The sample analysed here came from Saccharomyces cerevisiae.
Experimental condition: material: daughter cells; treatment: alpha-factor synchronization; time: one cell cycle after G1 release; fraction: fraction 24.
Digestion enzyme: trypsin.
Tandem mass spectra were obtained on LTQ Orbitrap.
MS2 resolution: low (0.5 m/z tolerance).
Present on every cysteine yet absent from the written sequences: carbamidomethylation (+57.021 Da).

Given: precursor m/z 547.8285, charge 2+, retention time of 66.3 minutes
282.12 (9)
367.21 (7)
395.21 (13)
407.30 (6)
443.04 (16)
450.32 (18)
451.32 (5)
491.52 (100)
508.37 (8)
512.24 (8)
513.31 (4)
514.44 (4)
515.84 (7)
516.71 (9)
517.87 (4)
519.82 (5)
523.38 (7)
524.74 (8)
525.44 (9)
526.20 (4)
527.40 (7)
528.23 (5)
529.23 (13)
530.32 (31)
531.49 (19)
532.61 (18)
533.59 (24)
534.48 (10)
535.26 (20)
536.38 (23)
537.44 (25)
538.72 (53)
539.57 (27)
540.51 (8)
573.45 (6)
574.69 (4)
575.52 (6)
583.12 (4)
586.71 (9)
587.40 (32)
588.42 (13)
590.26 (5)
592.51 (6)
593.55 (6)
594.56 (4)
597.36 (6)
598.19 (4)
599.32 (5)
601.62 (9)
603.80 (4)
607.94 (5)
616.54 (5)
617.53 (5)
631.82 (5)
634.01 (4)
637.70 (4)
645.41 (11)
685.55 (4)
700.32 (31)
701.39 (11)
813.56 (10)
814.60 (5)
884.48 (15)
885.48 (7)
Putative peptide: IPAIIHGFAR (99%)
Matched intensity: 47%; Backbone bonds with an ion: 6 of 9; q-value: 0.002; Organism: Saccharomyces cerevisiae; Observed mass: 1093.642 Da; Stretches of unproven order: G7-R10
What each peak is: 282.12 is b3 | 367.21 is a4 | 395.21 is b4 | 443.04 is y8++ | 450.32 is y4 | 451.32 is y4 isotope | 491.52 is y9++ | 508.37 is b5 | 538.72 is precursor-H2O++ | 587.40 is y5 | 588.42 is y5 isotope | 645.41 is b6 | 700.32 is y6 | 701.39 is y6 isotope | 813.56 is y7 | 814.60 is y7 isotope | 884.48 is y8 | 885.48 is y8 isotope